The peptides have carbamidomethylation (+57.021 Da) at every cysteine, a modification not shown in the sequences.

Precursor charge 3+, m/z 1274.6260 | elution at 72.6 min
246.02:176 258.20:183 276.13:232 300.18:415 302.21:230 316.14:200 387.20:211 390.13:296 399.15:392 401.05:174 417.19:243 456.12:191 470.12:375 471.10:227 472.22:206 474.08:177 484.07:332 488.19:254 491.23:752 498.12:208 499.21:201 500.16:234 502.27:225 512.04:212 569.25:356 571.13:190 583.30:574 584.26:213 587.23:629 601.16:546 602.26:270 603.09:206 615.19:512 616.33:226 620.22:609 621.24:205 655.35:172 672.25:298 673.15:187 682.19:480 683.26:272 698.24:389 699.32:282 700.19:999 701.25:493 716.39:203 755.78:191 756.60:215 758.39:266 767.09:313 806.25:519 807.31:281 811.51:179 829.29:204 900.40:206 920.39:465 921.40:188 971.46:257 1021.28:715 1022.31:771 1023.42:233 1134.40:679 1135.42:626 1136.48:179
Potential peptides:
1. VTAEDALPFGTVLTLAATGSEMNPDSVITNWETNEK 0.90
Modifications: none; Chemical formula: C166H261N41O60S; Calculated monoisotopic mass: 3820.8353 Da; Matched intensity: 38%; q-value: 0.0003; Protein match: Probable NADH-dependent butanol dehydrogenase 2 (yugK, O05240); Residues whose order the peaks leave open: V1-E4, D5-A6, P8-V27, E35-K36
Annotated peaks: 276.13: y2 +EK, 390.13: y3 +N, 491.23: y4 +T, 620.22: y5 +E, 806.25: y6 +W, 920.39: y7 +N, 1021.28: y8 +T, 1134.40: y9 +I, 401.05: b4, 587.23: b6 +DA, 700.19: b7 +L, 498.12: b5-H2O, 569.25: b6-H2O, 488.19: a5, 621.24: y5 isotope, 701.25: b7 isotope, 807.31: y6 isotope, 921.40: y7 isotope

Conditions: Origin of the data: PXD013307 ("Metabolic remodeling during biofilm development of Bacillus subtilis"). The sample was sourced from Bacillus subtilis subsp. subtilis NCIB 3610 = ATCC 6051 = DSM 10. For digestion, trypsin was used. The peptide ions were fragmented by HCD. Fragment masses are of low resolution, good to about 0.5 m/z.